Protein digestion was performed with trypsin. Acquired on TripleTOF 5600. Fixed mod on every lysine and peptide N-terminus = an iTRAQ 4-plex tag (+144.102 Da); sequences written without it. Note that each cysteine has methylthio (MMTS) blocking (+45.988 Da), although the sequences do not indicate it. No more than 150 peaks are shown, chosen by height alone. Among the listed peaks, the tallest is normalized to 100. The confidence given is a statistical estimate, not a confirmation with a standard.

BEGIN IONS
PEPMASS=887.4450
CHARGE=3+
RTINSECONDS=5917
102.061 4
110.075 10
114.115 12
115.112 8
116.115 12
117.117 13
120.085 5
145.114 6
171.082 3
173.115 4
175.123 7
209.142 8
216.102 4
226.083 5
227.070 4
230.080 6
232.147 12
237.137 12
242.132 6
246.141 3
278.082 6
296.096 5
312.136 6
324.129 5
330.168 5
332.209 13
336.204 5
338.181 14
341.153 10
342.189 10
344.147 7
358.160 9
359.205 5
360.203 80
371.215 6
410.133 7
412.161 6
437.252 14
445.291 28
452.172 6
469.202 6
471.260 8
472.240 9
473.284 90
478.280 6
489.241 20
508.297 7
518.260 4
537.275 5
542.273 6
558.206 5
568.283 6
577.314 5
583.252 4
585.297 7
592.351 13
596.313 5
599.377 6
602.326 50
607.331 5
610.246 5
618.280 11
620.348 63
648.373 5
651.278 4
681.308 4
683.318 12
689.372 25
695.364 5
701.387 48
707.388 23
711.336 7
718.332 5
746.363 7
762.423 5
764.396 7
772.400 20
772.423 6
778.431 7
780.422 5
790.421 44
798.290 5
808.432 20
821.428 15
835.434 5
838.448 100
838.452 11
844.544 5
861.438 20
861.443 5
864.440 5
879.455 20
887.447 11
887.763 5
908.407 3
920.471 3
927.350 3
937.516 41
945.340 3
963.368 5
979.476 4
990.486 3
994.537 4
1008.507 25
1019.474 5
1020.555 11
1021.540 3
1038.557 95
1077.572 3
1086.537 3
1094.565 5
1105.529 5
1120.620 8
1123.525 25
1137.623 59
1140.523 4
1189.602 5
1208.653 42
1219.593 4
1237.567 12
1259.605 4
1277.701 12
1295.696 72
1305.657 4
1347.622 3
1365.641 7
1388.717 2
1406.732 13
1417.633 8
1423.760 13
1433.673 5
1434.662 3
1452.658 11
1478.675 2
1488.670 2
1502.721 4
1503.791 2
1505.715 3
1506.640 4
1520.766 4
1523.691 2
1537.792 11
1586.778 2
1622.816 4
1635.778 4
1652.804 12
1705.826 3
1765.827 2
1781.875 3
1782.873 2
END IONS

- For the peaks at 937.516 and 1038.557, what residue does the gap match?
  Delta = 101.041; match: threonine (T) (residue mass 101.048).

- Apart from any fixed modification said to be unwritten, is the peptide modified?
  Modifications to report: none.

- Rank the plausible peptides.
  SQIFSTAEDNQSAVTVHVLQGER
Confidence: firm
Also possible: none

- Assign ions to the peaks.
  114.12 → reporter ion
115.11 → reporter ion
116.12 → reporter ion
117.12 → reporter ion
332.21 → a2
338.18 → internal TVH
342.19 → b2-18
360.20 → b2
445.29 → a3
473.28 → b3
489.24 → y4
585.30 → y5-17
592.35 → a4
596.31 → y11-17^2
602.33 → y5
620.35 → b4
689.37 → b5-18
701.39 → y6
707.39 → b5
790.42 → b6-18
808.43 → b6
821.43 → y7-17
838.45 → y7
861.44 → b7-18
879.46 → b7
887.45 → parent^3
920.47 → y8-17
937.52 → y8
990.49 → b8-18
1008.51 → b8
1020.56 → y9-18
1021.54 → y9-17
1038.56 → y9
1086.54 → b19^2
1105.53 → b9-18
1120.62 → y10-17
1123.53 → b9
1137.62 → y10
1208.65 → y11
1237.57 → b10
1277.70 → y12-18
1295.70 → y12
1347.62 → b11-18
1365.64 → b11
1406.73 → y13-17
1423.76 → y13
1452.66 → b12
1505.72 → b13-18
1520.77 → y14-17
1523.69 → b13
1537.79 → y14
1635.78 → y15-17
1652.80 → y15
1705.83 → b15-18
1781.88 → y16
1782.87 → y16 iso1